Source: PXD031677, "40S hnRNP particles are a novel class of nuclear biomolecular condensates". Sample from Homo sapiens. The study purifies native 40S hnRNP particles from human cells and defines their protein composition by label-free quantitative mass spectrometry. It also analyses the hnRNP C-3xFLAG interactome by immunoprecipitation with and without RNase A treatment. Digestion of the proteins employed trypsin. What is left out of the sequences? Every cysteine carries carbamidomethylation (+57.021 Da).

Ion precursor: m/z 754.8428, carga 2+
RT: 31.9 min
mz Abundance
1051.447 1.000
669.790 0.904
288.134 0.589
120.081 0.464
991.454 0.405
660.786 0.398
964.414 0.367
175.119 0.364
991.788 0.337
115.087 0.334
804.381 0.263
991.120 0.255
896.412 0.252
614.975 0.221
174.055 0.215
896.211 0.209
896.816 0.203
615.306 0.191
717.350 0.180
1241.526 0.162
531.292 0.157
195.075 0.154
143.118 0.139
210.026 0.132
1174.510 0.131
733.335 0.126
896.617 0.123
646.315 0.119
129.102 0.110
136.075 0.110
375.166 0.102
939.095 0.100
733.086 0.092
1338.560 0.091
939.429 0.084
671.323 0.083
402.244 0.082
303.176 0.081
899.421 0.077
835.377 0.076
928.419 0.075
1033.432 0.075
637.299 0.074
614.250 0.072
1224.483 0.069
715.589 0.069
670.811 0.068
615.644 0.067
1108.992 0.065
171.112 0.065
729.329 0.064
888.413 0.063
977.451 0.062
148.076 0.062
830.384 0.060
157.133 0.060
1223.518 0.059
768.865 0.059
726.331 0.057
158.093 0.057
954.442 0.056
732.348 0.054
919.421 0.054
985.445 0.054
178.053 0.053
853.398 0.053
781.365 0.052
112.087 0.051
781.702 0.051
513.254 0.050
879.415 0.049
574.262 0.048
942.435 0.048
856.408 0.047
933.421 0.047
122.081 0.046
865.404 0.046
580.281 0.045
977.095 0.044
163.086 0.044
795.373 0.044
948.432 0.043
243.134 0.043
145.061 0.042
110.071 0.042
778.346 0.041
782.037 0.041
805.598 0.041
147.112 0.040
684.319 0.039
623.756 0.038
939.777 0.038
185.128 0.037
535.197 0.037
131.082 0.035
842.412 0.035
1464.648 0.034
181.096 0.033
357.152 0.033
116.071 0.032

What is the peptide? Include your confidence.
GLPW(kyn)SCSADEVQR, probable

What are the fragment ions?
112.087 imm R-NH3; 143.118 a2; 158.093 y1-NH3; 171.112 b2; 175.119 y1; 303.176 y2; 375.166 internal-PW(kyn)S; 402.244 y3; 531.292 y4; 535.197 internal-PW(kyn)SC; 646.315 y5; 660.786 y11-H2O++; 669.790 y11++; 717.350 y6; 726.331 y12++; 804.381 y7; 964.414 y8; 1033.432 y9-H2O; 1051.447 y9; 1223.518 y10-H2O; 1224.483 y10-NH3; 1241.526 y10; 1338.560 y11

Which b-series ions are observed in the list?
b2.

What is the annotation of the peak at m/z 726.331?
The ion y12++ accounts for m/z 726.331: the last 12 residues (LPWSCSADEVQR), charge 2+.

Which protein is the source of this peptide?
Heterogeneous nuclear ribonucleoprotein H (HNRNPH1, P31943), residues 17 to 29.